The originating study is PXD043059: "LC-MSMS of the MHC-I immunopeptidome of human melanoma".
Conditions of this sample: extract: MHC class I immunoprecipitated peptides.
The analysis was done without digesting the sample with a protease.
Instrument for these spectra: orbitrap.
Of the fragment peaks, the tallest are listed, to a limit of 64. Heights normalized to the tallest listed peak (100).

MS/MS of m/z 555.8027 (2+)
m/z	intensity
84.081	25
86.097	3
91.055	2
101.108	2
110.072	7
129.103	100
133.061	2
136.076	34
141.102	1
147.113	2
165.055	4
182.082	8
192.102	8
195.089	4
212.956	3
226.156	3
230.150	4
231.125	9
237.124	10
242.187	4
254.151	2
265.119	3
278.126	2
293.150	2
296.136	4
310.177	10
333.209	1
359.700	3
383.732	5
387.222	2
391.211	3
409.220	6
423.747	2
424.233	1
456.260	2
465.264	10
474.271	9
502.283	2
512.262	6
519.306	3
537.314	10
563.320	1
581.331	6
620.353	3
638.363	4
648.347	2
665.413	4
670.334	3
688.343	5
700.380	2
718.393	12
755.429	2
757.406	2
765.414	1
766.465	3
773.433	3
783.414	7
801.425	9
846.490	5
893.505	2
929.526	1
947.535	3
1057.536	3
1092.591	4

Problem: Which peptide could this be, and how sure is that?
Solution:
- YTKHGTLKY (prob. 0.99)

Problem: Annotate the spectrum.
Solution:
imm(K-NH3): 84.081
imm(L/I): 86.097
imm(K): 101.108
imm(H): 110.072
imm(Y): 136.076
y1+: 182.082
a2+: 237.124
b2+: 265.119
internal HGT-H2O: 278.126
y2-NH3+: 293.150
internal HGT: 296.136
y2+: 310.177
y6++: 359.700
internal HGTL: 409.220
y7++: 423.747
internal TKHG: 424.233
b8-H2O++: 456.260
b8++: 465.264
y8++: 474.271
b4-H2O+: 512.262
y5-H2O+: 563.320
y5+: 581.331
b6-H2O+: 670.334
b6+: 688.343
y6-H2O+: 700.380
y6+: 718.393
a7+: 773.433
b7-H2O+: 783.414
b7+: 801.425
y7+: 846.490
b8+: 929.526
y8+: 947.535

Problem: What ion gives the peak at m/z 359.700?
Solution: Ion y6++ is the peak at m/z 359.700: the last 6 residues (HGTLKY), charge 2+.